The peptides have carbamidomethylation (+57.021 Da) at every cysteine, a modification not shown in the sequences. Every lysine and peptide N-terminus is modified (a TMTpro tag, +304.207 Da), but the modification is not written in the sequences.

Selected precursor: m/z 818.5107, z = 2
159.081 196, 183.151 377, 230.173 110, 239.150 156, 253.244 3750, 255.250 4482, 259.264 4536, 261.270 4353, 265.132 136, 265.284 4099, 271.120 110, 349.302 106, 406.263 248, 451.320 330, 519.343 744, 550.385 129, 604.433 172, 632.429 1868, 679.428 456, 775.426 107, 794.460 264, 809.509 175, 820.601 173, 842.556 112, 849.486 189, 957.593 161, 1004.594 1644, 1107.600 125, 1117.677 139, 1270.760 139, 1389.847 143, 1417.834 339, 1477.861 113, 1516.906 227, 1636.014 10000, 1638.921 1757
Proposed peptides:
#1 TLIPIDEVK	99%
Elemental formula: C63[13C]14H132N12[15N]4O21
Error: -2.2 ppm
Explained intensity: 39%
Bonds covered: 7 of 8
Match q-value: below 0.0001
Peak identities: {"406.263": "b1", "451.320": "y1", "519.343": "b2", "550.385": "y2", "604.433": "a3", "632.429": "b3", "679.428": "y3", "794.460": "y4", "809.509": "prec-18^2+", "842.556": "b5", "957.593": "b6", "1004.594": "y6", "1117.677": "y7", "1636.014": "prec"}

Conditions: This sample is of Cricetulus griseus origin. Digestion of the proteins employed trypsin. Acquisition instrument: timsTOF Pro.